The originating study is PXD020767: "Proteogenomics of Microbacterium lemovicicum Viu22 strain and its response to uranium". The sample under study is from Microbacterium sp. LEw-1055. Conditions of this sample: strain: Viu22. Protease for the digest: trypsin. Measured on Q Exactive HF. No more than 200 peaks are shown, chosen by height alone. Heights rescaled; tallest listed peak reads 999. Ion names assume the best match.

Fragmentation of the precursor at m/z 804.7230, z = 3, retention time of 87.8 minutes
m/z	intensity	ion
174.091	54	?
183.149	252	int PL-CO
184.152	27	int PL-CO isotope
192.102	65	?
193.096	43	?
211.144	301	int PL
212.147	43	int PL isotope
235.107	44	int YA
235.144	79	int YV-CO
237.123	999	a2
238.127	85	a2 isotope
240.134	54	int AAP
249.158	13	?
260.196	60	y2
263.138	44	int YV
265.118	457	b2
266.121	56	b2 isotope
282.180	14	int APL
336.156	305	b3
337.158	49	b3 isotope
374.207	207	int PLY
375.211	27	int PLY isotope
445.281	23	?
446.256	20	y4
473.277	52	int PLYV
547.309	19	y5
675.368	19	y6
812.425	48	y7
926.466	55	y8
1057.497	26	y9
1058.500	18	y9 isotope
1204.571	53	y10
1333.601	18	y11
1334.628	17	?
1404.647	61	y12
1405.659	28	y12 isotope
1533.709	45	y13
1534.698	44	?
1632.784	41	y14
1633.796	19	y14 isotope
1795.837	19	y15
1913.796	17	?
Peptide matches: {"TYAAPLYVEAEFMNHQTGEIK": "very strong, 99%"}
PTMs: none; Precursor mass error: +0.2 ppm; Share of listed intensity explained: 93%; Cleavages seen: 15 of 20; Order not shown by the fragments: T1-Y2, A4-L6, G18-E19, I20-K21